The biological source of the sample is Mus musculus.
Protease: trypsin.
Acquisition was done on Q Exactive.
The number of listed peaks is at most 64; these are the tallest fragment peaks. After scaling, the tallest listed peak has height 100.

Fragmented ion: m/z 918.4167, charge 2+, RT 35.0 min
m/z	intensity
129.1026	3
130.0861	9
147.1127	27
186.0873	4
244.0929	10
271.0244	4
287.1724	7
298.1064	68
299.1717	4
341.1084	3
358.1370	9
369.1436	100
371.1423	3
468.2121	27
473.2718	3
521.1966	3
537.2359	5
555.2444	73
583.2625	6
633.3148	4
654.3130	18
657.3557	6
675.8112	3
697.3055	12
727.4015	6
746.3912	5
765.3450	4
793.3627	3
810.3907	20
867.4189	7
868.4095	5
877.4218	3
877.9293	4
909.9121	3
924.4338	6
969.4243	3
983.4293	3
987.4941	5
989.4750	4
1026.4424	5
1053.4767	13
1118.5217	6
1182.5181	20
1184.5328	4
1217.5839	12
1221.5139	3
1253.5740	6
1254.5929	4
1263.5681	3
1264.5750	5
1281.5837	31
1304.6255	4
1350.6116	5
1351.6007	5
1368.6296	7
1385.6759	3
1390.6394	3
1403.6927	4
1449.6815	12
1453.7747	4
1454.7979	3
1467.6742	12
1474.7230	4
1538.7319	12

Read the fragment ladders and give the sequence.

The precursor's neutral mass is 1834.819 Da, given m/z 918.4167 and charge 2+.

y ladder (C-terminus first), start = water + proton (19.018):
y1 147.1127: +128.0949 = K
y2 298.1064: +150.9937 = C(+47.98)
y3 369.1436: +71.0372 = A
y4 468.2121: +99.0685 = V
y5 555.2444: +87.0323 = S
y6 654.3130: +99.0686 = V
y? 969.4243: +315.1113 = perhaps E + W (order unknown)
y? 1026.4424: +57.0181 = G
y? 1253.5740: +227.1316 = perhaps A + R, or L/I + N, or Q + V (order unknown)
y? 1390.6394: +137.0654 = H
Beyond the last y ion, up to the whole peptide (MH+): 445.19 = a gap, left open

b ladder, read from the N-terminal end, beginning with a proton (1.007):
b2 186.0873: +185.0800 = perhaps A + N, or G + Q (order unknown)
b3 299.1717: +113.0844 = L/I
b5 583.2625: +284.0908 = perhaps H + M(+15.99) (order unknown)
b6 697.3055: +114.0430 = N
b7 810.3907: +113.0852 = L/I
b8 867.4189: +57.0282 = G
b9 924.4338: +57.0149 = G
b10 1053.4767: +129.0429 = E
b11 1182.5181: +129.0414 = E
b12 1281.5837: +99.0656 = V
b13 1368.6296: +87.0459 = S
b15 1538.7319: +170.1023 = perhaps A + V, or G + L/I (order unknown)
Last b ion to MH+ minus water: 279.08 = a gap, left open

From b 299.1717, y 1390.6394 and the neutral mass: 147.02 = M(+15.99)

Putting the steps together: <gap 185.0800>LM(ox)HNLGGEEVSVAC(triox)K. This is not a full sequence. L stands for leucine or isoleucine, which have the same mass.

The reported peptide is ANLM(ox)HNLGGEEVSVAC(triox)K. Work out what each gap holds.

185.0800: AN, 185.080 by calculation
Calculated mass 1834.819 Da; observed 1834.819 Da.

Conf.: very likely
Peak annotations: 129.1026 [y1-H2O] | 130.0861 [y1-NH3] | 147.1127 [y1] | 186.0873 [b2] | 244.0929 [internal-GGE] | 298.1064 [y2] | 299.1717 [b3] | 369.1436 [y3] | 468.2121 [y4] | 537.2359 [y5-H2O] | 555.2444 [y5] | 583.2625 [b5] | 633.3148 [b6-CH4SO] | 654.3130 [y6] | 675.8112 [b13-H2O²⁺] | 697.3055 [b6] | 746.3912 [b7-CH4SO] | 765.3450 [y7-H2O] | 793.3627 [b7-NH3] | 810.3907 [b7] | 867.4189 [b8] | 909.9121 [prec-NH3²⁺] | 924.4338 [b9] | 969.4243 [y9] | 989.4750 [b10-CH4SO] | 1026.4424 [y10] | 1053.4767 [b10] | 1118.5217 [b11-CH4SO] | 1182.5181 [b11] | 1217.5839 [b12-CH4SO] | 1253.5740 [y12] | 1263.5681 [b12-H2O] | 1264.5750 [b12-NH3] | 1281.5837 [b12] | 1304.6255 [b13-CH4SO] | 1350.6116 [b13-H2O] | 1351.6007 [b13-NH3] | 1368.6296 [b13] | 1390.6394 [y13] | 1403.6927 [b14-CH4SO] | 1449.6815 [b14-H2O] | 1467.6742 [b14] | 1474.7230 [b15-CH4SO] | 1538.7319 [b15]